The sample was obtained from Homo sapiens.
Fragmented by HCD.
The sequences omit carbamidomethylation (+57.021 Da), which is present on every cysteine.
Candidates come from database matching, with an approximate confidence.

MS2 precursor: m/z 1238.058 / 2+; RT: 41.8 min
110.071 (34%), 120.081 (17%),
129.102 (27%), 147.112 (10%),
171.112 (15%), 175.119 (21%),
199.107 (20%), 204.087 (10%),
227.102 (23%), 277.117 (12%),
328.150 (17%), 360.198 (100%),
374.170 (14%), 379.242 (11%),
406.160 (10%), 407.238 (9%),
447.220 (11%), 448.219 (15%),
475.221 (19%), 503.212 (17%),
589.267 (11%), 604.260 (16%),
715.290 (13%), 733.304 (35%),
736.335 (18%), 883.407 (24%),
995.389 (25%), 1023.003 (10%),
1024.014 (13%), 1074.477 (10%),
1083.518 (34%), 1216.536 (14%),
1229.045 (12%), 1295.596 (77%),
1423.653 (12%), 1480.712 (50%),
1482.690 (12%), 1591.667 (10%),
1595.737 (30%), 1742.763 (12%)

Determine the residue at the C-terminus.
R, that is, arginine.

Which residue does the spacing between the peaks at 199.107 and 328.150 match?
Observed 129.043, residue mass 129.043, matched to glutamate (E).

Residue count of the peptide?
Residue count: 21.

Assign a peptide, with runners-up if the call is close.
TPEFEEFN(deam)GKPDSLFFNDGQR [99%]

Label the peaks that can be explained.
y3 = 360.198, y11 = 1295.596, y13 = 1480.712, b6 = 733.304, y9 = 1083.518, y14 = 1595.737, b8 = 995.389, y7 = 883.407, internal-PE = 227.102, y1 = 175.119, b2 = 199.107, b4 = 475.221, y6 = 736.335, internal-PEFE = 503.212, b3 = 328.150, immonium F = 120.081, b5 = 604.260, internal-FN(deam)GK = 448.219, a2 = 171.112, internal-PEF = 374.170, b6-H2O = 715.290, internal-EF = 277.117, p-H2O 2+ = 1229.045, a4 = 447.220, y5 = 589.267, y18 2+ = 1074.477, internal-EFE = 406.160

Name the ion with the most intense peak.
For m/z 360.198, the assignment is y3: the last 3 residues (GQR), charge 1+.

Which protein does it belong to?
Anoctamin-6 (ANO6, Q4KMQ2), residues 47 to 67.

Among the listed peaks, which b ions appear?
b2, b3, b4, b5, b6 and b8.

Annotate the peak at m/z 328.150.
It is b3 at m/z 328.150: the first 3 residues (TPE), charge 1+.